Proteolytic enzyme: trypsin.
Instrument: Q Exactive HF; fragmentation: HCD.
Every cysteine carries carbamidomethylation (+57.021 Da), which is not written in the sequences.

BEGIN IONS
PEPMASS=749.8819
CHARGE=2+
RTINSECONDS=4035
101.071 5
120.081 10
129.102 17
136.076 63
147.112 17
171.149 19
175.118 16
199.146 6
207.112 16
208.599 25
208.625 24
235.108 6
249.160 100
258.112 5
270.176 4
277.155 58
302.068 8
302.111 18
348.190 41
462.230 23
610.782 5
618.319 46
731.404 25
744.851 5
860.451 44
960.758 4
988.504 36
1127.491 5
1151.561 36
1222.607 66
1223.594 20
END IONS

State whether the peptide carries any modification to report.
No modification to report.

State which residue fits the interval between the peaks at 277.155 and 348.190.
Observed difference: 71.035. Matching residue: alanine (A). Residue mass: 71.037.

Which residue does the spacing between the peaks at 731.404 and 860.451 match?
Gap 129.047: glutamate (E), residue mass 129.043.

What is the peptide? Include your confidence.
YIAYQELGVSAER (confidence 0.99)

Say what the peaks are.
175.118,y1
462.230,y4
618.319,y6
731.404,y7
860.451,y8
988.504,y9
1151.561,y10
1222.607,y11
277.155,b2
348.190,b3
249.160,a2
207.112,int. AY-28
235.108,int. AY
101.071,imm. Q
136.076,imm. Y